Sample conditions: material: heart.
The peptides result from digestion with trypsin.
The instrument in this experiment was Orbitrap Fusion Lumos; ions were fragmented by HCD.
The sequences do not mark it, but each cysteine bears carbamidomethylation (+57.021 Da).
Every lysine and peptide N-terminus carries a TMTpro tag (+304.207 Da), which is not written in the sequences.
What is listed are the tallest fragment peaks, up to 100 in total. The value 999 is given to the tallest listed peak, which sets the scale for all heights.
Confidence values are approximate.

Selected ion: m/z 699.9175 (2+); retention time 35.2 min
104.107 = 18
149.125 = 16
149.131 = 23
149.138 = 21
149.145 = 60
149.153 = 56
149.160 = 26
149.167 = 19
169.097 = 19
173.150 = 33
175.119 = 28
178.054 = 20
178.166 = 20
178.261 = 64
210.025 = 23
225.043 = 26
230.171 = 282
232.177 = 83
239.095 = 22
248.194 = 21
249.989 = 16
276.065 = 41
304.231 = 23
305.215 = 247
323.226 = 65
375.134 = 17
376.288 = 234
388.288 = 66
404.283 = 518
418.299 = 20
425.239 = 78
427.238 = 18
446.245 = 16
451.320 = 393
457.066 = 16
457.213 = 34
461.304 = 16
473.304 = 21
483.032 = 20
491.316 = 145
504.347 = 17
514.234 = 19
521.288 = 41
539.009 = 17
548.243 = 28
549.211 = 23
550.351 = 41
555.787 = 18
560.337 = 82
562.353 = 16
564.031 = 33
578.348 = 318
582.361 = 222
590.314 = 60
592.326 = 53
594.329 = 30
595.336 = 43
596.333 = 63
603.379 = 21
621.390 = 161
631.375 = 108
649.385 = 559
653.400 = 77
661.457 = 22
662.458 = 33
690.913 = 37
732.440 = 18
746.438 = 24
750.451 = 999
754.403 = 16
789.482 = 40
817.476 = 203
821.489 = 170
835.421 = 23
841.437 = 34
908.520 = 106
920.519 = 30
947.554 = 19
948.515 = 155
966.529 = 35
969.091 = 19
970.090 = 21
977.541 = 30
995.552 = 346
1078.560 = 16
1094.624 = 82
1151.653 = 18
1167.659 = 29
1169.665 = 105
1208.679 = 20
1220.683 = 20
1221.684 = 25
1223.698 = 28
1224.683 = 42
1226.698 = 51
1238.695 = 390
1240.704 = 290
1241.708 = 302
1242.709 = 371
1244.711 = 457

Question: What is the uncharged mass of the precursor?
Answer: Mass (neutral) 1397.820 Da, computed as (m/z − 1.00728) × 2.

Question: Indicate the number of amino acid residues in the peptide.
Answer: 8 amino acid residues.

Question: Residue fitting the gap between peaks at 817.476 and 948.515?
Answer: The gap comes to 131.039. The residue that fits is methionine (M), residue mass 131.040.

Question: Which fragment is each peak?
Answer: 451.320 [y1]; 582.361 [y2]; 653.400 [y3]; 750.451 [y4]; 821.489 [y5]; 908.520 [y6]; 995.552 [y7]; 404.283 [b1]; 491.316 [b2]; 578.348 [b3]; 649.385 [b4]; 746.438 [b5]; 817.476 [b6]; 948.515 [b7]; 732.440 [y4-H2O]; 977.541 [y7-H2O]; 473.304 [b2-H2O]; 560.337 [b3-H2O]; 631.375 [b4-H2O]; 376.288 [a1]; 550.351 [a3]; 621.390 [a4]; 789.482 [a6]; 920.519 [a7]; 690.913 [parent-H2O++]; 169.097 [int(AP)]; 305.215 [whole tag]

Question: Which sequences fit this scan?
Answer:
- VSSAPAMK	99%

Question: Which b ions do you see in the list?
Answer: b1, b2, b3, b4, b5, b6 and b7.

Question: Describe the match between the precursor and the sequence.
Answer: Against the calculated m/z of 699.9172, the error is +0.5 ppm.

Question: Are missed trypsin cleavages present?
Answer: Missed cleavages: none.

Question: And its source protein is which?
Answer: Synaptopodin-2 (Synpo2, Q91YE8), residues 989 to 996.